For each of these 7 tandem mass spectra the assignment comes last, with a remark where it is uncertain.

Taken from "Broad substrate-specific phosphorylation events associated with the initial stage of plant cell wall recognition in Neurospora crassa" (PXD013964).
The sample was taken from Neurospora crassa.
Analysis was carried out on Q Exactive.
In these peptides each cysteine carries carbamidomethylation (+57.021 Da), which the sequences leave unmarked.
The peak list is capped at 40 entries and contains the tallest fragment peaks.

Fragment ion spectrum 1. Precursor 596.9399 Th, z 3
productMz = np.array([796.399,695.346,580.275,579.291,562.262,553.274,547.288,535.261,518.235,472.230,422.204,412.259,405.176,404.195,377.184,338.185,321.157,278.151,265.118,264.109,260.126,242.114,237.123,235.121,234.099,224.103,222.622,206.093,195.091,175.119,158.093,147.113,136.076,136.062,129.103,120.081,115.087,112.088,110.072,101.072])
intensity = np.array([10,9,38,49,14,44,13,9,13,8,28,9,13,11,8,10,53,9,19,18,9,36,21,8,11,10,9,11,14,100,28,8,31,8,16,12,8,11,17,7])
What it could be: no peptide assigned

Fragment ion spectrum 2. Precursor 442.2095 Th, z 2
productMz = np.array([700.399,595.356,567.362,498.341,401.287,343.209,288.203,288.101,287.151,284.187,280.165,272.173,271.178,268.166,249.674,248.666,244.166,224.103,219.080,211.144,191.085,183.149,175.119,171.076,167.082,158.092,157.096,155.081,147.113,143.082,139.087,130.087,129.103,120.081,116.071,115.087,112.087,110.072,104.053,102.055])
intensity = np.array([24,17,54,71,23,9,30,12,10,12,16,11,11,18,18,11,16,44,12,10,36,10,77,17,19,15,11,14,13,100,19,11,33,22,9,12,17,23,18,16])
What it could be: {"SMS[Phospho]PLLR": "99%"}
PTMs: phosphorylation on S3
Precursor error: +1.1 ppm
Intensity explained: 46%
Labelled peaks: 104.05 -> immonium M | 112.09 -> immonium R-NH3 | 158.09 -> y1-NH3 | 175.12 -> y1 | 183.15 -> int(PL-CO) | 191.09 -> a2 | 211.14 -> int(PL) | 219.08 -> b2 | 249.67 -> y4(2+) | 271.18 -> y2-NH3 | 284.19 -> y5-H3PO4(2+) | 288.10 -> b3-H3PO4 | 288.20 -> y2 | 401.29 -> y3 | 498.34 -> y4 | 567.36 -> y5-H3PO4

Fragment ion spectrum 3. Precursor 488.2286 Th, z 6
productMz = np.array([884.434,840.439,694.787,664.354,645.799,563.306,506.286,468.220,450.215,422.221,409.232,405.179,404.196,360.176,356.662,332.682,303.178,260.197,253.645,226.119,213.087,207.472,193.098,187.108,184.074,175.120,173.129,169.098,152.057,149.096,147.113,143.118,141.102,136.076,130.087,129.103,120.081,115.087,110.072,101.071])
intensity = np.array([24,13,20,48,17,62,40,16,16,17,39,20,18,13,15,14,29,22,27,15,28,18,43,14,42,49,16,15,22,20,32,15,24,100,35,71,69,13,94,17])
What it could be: no peptide assigned

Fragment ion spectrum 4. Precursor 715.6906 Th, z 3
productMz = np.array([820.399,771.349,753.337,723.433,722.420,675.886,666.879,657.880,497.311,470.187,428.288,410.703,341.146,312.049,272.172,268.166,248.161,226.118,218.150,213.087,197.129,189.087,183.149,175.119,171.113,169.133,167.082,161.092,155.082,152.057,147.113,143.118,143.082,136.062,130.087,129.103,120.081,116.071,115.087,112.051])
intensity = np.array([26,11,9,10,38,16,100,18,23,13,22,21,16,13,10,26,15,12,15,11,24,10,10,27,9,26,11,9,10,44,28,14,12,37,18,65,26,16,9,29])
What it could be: no peptide assigned

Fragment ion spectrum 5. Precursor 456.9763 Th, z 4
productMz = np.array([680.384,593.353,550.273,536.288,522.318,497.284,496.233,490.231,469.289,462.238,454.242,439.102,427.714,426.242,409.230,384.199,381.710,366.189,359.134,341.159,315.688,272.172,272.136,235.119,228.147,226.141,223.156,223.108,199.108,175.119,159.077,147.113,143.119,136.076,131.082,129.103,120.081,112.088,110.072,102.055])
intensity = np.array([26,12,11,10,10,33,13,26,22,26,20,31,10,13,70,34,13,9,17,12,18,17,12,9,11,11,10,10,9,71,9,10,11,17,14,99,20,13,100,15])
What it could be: {"RASS[Phospho]LIENGHSAIPHR": "50%", "RAS[Phospho]SLIENGHSAIPHR": "50%"}
The site of the modification is ambiguous.
Labelled peaks for the leading candidate: 102.06 -> immonium E | 110.07 -> immonium H | 112.09 -> immonium R-NH3 | 131.08 -> int(AS-CO) | 159.08 -> int(AS) | 175.12 -> y1 | 228.15 -> b2 | 235.12 -> int(PH) | 384.20 -> b4-H3PO4 | 409.23 -> y3 | 497.28 -> b5-H3PO4 | 522.32 -> y4 | 550.27 -> y10-H2O(2+) | 593.35 -> y5 | 680.38 -> y6

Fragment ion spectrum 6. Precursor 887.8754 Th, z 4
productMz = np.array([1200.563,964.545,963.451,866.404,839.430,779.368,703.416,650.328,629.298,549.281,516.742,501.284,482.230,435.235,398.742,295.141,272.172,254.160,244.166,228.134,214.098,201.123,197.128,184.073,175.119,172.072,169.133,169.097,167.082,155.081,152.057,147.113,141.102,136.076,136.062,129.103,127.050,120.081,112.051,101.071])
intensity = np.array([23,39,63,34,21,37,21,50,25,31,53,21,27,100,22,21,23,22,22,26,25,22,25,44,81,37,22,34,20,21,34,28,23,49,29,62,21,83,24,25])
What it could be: unknown

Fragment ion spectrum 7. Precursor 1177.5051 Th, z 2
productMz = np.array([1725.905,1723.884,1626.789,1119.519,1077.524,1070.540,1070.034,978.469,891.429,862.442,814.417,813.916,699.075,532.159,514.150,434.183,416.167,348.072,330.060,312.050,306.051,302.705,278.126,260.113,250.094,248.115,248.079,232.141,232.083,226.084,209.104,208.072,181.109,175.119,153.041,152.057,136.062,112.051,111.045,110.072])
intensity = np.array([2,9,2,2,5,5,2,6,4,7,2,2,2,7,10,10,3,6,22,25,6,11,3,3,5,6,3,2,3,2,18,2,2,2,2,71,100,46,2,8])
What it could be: no confident match